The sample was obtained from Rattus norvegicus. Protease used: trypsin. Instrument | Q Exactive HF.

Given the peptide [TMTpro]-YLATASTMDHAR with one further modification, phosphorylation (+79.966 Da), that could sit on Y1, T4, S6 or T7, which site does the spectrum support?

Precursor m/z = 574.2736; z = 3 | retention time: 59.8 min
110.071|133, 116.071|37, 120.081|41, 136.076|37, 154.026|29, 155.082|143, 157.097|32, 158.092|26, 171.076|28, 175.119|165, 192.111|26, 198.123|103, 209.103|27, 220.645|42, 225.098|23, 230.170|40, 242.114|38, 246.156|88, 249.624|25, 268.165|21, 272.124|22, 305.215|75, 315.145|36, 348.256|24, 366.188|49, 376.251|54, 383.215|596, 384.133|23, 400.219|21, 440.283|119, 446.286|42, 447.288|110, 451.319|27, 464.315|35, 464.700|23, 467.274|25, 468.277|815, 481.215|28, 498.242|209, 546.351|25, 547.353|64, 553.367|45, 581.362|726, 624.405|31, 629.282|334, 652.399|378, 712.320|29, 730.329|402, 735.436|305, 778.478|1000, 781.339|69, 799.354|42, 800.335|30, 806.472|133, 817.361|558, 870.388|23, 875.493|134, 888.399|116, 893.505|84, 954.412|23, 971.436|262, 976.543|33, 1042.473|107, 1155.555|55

T4 accounts for y7 at 817.361 and y8 at 888.399, which S6 cannot do. Checked against b1 at 468.277, b2 at 581.362 and b3 at 652.399: T4 fits, no fit for Y1. The signal assigned to y6 at 730.329, y7 at 817.361 and y8 at 888.399 is compatible with T4 and not with T7. It sits on T4: [TMTpro]-YLAT[Phospho]ASTMDHAR.

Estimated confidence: high
Ions assigned:
175.119  y1
246.156  y2
383.215  y3
192.111  y3++
498.242  y4
249.624  y4++
629.282  y5
315.145  y5++
730.329  y6
817.361  y7
888.399  y8
468.277  b1
581.362  b2
652.399  b3
158.092  y1-NH3
366.188  y3-NH3
481.215  y4-NH3
712.320  y6-H2O
799.354  y7-H2O
800.335  y7-NH3
870.388  y8-H2O
971.436  y9-H3PO4
1042.473  y10-H3PO4
1155.555  y11-H3PO4
735.436  b4-H3PO4
806.472  b5-H3PO4
893.505  b6-H3PO4
440.283  a1
553.367  a2
624.405  a3
209.103  int(HA)
384.133  int(MDH)
110.071  immonium H
136.076  immonium Y
305.215  tag ion